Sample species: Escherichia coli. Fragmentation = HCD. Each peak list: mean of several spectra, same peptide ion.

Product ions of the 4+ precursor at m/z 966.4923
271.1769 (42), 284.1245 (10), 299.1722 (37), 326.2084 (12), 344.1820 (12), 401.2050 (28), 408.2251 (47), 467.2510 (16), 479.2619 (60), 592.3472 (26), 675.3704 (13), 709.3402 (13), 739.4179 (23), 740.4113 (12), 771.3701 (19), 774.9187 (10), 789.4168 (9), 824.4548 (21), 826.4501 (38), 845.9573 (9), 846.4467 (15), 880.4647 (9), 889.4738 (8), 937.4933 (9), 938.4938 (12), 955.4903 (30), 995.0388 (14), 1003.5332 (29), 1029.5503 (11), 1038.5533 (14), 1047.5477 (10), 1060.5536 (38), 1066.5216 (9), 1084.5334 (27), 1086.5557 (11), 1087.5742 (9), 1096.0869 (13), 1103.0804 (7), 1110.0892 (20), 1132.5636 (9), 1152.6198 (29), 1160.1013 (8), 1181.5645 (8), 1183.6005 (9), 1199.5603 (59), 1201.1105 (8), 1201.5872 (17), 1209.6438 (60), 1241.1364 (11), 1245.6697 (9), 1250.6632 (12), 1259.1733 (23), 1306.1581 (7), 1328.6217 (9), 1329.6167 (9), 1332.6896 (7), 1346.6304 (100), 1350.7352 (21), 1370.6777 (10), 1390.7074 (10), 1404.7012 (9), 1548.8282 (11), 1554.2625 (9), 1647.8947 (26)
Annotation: y3 (408.2251), y4 (479.2619), y5 (592.3472), y6 (739.4179), y7 (826.4501), y8 (955.4903), y9 (1084.5334), y10 (1199.5603), y11 (1346.6304), b4 (299.1722), b15 (1548.8282), b15++ (774.9187), b16 (1647.8947), b16++ (824.4548), b18++ (938.4938), b19++ (995.0388), b20++ (1038.5533), b22++ (1152.6198), b23++ (1209.6438), b24++ (1259.1733), b25++ (1332.6896), y8-H2O (937.4933), y9-H2O (1066.5216), y10-H2O (1181.5645), y11-H2O (1328.6217), y11-NH3 (1329.6167), y13-H2O++ (771.3701), b20-H2O++ (1029.5503), b23-NH3++ (1201.1105), b24-NH3++ (1250.6632), b29-NH3++ (1554.2625), a4 (271.1769), y6 isotope (740.4113)
Top candidate: VGAAPLAAFSQIRHEVPMLSLDNVFDEESFLAFNK (very high)
Modified residues: none
Share of listed intensity explained: 67%
Source protein: DNA ligase (ligA, P15042)
Residues whose order the peaks leave open: V1-A4, P5-E15, P17-M18, L21-D22, F33-K35